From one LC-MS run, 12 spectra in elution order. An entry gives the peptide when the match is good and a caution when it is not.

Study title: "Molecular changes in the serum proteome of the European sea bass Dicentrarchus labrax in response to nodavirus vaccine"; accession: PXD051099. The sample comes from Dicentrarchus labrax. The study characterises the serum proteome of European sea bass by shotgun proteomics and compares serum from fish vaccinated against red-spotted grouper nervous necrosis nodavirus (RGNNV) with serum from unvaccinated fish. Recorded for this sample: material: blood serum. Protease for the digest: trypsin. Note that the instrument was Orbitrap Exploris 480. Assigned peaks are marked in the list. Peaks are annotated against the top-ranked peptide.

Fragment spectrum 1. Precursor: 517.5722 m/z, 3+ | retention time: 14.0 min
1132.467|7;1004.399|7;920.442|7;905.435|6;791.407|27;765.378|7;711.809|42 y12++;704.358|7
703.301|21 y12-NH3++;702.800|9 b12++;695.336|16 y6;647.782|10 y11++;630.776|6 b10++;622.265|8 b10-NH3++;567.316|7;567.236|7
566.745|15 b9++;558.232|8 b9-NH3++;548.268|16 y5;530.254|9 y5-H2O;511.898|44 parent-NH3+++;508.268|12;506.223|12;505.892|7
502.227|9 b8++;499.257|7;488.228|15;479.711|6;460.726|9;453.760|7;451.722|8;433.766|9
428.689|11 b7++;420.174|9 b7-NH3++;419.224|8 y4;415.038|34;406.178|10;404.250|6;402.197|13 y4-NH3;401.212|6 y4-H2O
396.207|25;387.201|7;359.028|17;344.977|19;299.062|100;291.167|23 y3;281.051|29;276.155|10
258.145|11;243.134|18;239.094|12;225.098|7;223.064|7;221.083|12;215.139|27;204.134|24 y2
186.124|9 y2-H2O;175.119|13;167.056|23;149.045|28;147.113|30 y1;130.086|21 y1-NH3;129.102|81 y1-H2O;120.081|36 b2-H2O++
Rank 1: KQREN[-17.0265]GC[+57.0215]FEQSGK [60%]; or KQ[-17.0265]RENGC[+57.0215]FEQSGK [15%]
The doubt is over which residue is modified.

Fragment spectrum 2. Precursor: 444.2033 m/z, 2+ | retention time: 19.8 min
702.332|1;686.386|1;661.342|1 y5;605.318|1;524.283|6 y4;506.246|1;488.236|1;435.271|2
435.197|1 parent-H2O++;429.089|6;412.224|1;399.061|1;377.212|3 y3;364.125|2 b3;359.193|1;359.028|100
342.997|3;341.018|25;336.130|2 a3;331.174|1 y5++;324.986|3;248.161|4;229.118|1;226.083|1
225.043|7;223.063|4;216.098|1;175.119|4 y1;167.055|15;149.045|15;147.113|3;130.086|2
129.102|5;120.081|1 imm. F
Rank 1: EN[-17.0265]HFTTR [40%]

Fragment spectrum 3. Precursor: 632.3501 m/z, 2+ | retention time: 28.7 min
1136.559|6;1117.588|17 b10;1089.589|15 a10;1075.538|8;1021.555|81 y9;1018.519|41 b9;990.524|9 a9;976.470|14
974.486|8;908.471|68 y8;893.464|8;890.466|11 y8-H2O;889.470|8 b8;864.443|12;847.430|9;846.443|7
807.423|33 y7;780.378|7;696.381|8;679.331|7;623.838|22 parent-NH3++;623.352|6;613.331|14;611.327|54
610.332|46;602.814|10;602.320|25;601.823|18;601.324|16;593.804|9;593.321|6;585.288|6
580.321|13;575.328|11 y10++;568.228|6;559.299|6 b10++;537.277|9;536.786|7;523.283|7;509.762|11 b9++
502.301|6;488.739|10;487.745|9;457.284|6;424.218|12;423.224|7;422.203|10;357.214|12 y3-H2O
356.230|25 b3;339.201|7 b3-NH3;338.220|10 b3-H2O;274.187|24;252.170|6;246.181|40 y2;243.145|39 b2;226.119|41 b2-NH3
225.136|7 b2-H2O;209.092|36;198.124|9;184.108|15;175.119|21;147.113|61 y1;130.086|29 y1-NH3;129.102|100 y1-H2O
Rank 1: NKITPLAEEVK with a sodium ion in place of a proton (+21.982 Da) (unlocalised) [90%]

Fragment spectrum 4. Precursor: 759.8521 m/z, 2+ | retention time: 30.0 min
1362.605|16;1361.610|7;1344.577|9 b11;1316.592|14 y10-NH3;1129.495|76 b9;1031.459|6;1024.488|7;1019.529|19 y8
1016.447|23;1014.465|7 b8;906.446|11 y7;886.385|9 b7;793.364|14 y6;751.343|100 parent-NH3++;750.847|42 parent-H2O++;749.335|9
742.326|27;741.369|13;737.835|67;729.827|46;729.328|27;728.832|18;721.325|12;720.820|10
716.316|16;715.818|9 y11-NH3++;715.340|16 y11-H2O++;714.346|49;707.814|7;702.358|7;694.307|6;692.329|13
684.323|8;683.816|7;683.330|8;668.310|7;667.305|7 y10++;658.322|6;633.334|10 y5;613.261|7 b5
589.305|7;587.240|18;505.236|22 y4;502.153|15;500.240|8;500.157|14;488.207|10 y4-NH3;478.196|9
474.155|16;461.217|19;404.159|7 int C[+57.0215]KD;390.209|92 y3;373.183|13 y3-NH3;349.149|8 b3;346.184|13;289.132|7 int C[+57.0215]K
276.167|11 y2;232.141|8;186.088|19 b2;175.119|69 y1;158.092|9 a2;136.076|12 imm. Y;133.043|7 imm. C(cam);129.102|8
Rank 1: ANYELLC[+57.0215]KDNTR, carrying a sodium ion in place of a proton (+21.982 Da) at an undetermined site [90%]

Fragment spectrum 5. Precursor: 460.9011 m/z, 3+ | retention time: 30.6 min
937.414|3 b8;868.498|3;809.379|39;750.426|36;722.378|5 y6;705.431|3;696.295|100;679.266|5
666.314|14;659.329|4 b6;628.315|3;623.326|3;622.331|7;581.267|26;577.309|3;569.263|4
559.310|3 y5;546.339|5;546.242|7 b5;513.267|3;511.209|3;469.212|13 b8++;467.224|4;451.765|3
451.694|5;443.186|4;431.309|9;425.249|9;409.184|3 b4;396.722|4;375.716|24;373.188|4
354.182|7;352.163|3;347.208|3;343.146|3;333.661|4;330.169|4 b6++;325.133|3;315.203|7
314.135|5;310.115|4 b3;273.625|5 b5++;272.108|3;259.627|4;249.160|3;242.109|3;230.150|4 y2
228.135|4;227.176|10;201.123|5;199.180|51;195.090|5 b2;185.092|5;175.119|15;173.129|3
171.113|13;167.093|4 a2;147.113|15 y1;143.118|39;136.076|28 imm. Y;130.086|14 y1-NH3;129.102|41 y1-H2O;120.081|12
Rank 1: GHDVHLYDITT[-18.0106]K [55%]; or GHDVHLYDIT[-18.0106]TK [35%]
The doubt is over which residue is modified.

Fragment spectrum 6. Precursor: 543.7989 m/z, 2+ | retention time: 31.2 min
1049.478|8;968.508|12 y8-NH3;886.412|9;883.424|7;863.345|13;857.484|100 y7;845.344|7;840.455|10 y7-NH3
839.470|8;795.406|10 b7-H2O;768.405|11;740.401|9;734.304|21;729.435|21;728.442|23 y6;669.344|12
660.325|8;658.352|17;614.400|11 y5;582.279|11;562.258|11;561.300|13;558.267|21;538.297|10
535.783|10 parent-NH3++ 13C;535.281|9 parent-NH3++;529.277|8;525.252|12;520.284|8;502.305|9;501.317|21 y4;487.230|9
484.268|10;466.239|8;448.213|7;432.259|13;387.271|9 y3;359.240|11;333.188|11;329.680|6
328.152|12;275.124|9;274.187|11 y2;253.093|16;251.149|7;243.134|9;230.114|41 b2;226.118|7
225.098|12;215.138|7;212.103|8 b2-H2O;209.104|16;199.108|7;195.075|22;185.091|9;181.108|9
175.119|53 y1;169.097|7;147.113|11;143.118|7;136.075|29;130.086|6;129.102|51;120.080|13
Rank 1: TQQ[+0.9840]NINIVR [70%]; or TQQN[+0.9840]INIVR [25%]
The doubt is over which residue is modified.

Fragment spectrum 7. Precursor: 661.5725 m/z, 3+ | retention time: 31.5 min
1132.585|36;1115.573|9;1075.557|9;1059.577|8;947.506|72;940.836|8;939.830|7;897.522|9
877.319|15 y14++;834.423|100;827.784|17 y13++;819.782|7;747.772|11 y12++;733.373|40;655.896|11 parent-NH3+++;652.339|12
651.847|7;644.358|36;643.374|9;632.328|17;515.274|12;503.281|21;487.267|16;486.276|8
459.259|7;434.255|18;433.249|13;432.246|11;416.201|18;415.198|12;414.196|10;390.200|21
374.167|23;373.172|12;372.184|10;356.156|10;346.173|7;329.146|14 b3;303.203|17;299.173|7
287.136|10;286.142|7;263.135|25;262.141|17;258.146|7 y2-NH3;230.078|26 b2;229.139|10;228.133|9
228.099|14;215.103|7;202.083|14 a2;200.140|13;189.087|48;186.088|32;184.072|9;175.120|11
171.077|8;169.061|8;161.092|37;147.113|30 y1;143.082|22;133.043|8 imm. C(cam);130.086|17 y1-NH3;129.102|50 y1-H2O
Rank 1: NDVC[+57.0215]TVC[+57.0215]AEENC[+57.0215]SMQK with a calcium ion in place of two protons (+37.947 Da) (unlocalised) [40%]

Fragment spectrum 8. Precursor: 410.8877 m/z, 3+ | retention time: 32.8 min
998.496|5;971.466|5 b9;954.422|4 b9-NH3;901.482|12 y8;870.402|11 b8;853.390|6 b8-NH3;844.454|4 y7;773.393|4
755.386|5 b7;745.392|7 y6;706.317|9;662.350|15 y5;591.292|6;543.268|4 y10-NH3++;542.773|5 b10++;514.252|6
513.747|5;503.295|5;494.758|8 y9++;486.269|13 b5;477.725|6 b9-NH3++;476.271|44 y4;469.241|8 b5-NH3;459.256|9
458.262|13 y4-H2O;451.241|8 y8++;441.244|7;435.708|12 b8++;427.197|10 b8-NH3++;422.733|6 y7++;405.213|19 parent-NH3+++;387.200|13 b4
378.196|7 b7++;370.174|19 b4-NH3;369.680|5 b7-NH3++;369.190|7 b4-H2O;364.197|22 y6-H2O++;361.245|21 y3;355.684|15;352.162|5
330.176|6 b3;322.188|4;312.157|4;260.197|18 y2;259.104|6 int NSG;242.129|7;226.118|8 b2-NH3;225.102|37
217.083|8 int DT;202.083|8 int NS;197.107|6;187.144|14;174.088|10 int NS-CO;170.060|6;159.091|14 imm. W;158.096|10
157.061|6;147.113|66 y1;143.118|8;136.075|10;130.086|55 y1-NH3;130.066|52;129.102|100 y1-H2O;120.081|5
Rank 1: KNSGVT[-18.0106]WDTLK [90%]

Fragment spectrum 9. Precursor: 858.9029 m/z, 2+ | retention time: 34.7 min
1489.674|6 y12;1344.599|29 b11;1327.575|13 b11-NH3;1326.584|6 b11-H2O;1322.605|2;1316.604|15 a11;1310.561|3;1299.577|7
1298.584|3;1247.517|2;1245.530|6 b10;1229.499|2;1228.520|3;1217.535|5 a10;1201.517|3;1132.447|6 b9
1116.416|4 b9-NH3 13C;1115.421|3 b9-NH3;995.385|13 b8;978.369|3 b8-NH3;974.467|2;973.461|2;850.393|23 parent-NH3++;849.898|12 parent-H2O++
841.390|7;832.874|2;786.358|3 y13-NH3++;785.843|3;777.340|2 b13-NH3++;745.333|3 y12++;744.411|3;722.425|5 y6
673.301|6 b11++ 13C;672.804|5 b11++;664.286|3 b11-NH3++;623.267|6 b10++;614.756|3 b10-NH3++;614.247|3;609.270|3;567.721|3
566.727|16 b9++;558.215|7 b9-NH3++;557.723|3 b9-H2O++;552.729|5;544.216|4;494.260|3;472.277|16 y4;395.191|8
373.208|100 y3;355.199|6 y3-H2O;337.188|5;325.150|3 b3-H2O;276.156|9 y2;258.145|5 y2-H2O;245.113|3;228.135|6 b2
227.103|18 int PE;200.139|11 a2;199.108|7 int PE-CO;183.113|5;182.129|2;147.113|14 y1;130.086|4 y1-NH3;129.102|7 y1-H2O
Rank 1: QVDC[+57.0215]QLNDHIVPEK + a sodium ion in place of a proton (+21.982 Da) (site open) [90%]

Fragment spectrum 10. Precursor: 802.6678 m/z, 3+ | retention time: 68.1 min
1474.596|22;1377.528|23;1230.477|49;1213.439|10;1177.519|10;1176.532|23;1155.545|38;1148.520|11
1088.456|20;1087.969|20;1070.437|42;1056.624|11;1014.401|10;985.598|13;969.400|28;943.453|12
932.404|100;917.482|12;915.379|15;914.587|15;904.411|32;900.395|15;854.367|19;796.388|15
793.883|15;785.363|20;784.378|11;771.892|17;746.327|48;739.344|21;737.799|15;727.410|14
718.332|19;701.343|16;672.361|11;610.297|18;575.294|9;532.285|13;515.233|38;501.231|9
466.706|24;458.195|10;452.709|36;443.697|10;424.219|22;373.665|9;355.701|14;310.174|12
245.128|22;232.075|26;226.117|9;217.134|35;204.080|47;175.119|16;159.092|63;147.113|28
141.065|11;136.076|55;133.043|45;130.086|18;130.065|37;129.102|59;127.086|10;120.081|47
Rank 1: unknown

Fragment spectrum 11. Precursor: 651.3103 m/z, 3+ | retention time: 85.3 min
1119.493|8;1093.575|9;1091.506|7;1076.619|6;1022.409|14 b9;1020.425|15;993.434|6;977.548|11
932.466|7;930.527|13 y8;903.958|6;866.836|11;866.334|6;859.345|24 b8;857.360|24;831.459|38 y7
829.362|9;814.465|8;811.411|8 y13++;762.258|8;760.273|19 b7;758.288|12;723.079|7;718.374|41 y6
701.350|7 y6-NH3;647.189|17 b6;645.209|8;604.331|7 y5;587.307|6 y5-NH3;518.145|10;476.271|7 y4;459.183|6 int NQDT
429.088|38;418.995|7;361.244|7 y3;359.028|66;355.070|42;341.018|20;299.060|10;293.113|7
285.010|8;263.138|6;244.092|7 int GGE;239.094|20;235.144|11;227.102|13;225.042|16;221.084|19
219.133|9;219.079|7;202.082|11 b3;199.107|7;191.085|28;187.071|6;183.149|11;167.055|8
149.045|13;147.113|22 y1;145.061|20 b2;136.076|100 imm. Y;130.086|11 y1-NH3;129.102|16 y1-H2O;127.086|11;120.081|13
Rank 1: SGGEYELVYVLNQDTIK, carrying an aluminium ion in place of three protons (+23.958 Da) at an undetermined site [90%]

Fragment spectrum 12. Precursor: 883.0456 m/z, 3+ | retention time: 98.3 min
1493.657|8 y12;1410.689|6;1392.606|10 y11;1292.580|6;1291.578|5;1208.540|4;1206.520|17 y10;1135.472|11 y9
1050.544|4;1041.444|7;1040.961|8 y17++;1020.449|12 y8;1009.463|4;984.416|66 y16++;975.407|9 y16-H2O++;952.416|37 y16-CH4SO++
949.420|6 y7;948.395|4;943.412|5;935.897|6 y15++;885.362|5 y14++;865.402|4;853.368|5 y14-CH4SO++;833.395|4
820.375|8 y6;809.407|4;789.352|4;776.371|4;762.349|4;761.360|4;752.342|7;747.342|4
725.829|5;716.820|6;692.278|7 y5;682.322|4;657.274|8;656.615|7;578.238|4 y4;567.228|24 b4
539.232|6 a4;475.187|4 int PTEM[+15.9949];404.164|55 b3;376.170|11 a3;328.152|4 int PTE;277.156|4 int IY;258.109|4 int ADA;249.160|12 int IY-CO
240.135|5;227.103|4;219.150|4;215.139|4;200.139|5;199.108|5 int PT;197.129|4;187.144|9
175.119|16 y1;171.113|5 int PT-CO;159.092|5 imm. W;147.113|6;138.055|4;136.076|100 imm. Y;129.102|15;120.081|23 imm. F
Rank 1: C[+39.9949]FIYIPTEM[+15.9949]TWADAEKNC[+57.0215]QDR [70%]